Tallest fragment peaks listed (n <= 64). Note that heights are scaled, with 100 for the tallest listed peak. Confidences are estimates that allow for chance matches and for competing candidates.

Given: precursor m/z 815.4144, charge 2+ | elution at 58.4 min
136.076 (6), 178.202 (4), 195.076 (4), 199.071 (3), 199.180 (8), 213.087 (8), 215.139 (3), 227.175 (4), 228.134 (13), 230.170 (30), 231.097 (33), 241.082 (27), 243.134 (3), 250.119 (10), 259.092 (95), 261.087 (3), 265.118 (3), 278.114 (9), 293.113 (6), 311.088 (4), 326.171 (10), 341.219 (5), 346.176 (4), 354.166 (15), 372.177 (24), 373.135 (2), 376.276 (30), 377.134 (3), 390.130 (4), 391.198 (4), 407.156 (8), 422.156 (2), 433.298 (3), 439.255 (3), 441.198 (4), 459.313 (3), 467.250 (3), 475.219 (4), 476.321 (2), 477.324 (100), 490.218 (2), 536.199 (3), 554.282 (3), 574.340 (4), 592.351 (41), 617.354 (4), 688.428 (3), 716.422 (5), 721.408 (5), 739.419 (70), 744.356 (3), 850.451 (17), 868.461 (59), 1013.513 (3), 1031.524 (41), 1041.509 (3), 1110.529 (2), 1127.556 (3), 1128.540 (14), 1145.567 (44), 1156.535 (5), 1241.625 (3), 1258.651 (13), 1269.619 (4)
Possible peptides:
1. EEIINYEFDTK(+229.16) (99%)
Mass error: +0.4 ppm | Explained intensity: 88% | Bonds covered: 9 of 10 | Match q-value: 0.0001 | Precursor neutral mass: 1628.814 Da
Identified fragments: 136.08 immonium Y; 199.18 II-CO internal; 215.14 EI-CO internal; 227.18 II internal; 228.13 IN internal; 230.17 tag ion; 231.10 a2; 241.08 b2-H2O; 243.13 EI internal; 250.12 NY-CO internal; 259.09 b2; 265.12 YE-CO internal; 278.11 NY internal; 293.11 YE internal; 341.22 IIN internal; 354.17 b3-H2O; 372.18 b3; 376.28 y1; 391.20 INY internal; 407.16 NYE internal; 459.31 y2-H2O; 467.25 b4-H2O; 477.32 y2; 574.34 y3-H2O; 592.35 y3; 721.41 y4-H2O; 739.42 y4; 744.36 b6-H2O; 850.45 y5-H2O; 868.46 y5; 1013.51 y6-H2O; 1031.52 y6; 1127.56 y7-H2O; 1128.54 y7-NH3; 1145.57 y7; 1241.63 y8-NH3; 1258.65 y8

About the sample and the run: The sample is from Mus musculus. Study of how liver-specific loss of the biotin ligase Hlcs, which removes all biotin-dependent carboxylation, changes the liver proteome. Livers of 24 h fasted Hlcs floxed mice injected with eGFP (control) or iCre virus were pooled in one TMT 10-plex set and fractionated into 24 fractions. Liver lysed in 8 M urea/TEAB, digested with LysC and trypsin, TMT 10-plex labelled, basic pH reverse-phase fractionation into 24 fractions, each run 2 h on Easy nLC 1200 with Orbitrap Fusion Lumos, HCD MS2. Conditions of this sample: run type: fraction series; material: liver; genotype: Hlcs floxed; time: 24 h fasted; tmt mix: eGFP-injected control and iCre-injected Hlcs liver knockout; fraction: 8. Enzyme: trypsin. The peptide ions were fragmented by HCD; the mass spectrometer was Orbitrap Fusion Lumos.